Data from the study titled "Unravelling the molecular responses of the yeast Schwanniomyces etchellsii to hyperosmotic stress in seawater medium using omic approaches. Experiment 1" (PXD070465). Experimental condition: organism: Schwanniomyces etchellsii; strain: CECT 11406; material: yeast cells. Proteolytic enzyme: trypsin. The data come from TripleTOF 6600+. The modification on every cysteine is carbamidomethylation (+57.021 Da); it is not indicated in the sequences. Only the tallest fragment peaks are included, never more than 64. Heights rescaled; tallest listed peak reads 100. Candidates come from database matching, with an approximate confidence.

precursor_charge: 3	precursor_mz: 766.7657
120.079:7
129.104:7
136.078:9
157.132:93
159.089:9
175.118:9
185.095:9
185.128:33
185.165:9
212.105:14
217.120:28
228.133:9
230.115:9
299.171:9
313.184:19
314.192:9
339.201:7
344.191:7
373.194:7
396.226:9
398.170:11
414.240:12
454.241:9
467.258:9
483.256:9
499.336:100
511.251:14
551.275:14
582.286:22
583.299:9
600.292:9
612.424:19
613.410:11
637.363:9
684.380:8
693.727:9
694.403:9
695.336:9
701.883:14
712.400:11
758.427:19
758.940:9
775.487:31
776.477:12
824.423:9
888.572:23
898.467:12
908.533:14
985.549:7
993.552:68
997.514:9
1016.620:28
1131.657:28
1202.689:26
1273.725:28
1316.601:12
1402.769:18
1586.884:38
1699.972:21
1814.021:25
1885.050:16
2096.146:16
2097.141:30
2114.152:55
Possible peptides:
- AIQTANIALEAADQLYIPVKR (99%)
PTMs: none
Observed mass: 2297.275 Da
Order taken from the database: A1-I2, P18-K20
Fragment annotation:
120.079:7 [n/a]
129.104:7 [n/a]
136.078:9 [imm(Y)]
157.132:93 [a2]
159.089:9 [n/a]
175.118:9 [y1]
185.095:9 [n/a]
185.128:33 [b2]
185.165:9 [n/a]
212.105:14 [n/a]
217.120:28 [n/a]
228.133:9 [internal-NI]
230.115:9 [internal-QT]
299.171:9 [internal-ANI]
313.184:19 [b3]
314.192:9 [n/a]
339.201:7 [n/a]
344.191:7 [n/a]
373.194:7 [n/a]
396.226:9 [b4-H2O]
398.170:11 [n/a]
414.240:12 [b4]
454.241:9 [n/a]
467.258:9 [b5-H2O]
483.256:9 [n/a]
499.336:100 [y4]
511.251:14 [n/a]
551.275:14 [n/a]
582.286:22 [b6-NH3]
583.299:9 [n/a]
600.292:9 [n/a]
612.424:19 [y5]
613.410:11 [n/a]
637.363:9 [y11++]
684.380:8 [n/a]
693.727:9 [n/a]
694.403:9 [n/a]
695.336:9 [n/a]
701.883:14 [y12++]
712.400:11 [b7]
758.427:19 [y13++]
758.940:9 [n/a]
775.487:31 [y6]
776.477:12 [n/a]
824.423:9 [n/a]
888.572:23 [y7]
898.467:12 [n/a]
908.533:14 [n/a]
985.549:7 [n/a]
993.552:68 [y18++]
997.514:9 [n/a]
1016.620:28 [y8]
1131.657:28 [y9]
1202.689:26 [y10]
1273.725:28 [y11]
1316.601:12 [n/a]
1402.769:18 [y12]
1586.884:38 [y14]
1699.972:21 [y15]
1814.021:25 [y16]
1885.050:16 [y17]
2096.146:16 [y19-H2O]
2097.141:30 [y19-NH3]
2114.152:55 [y19]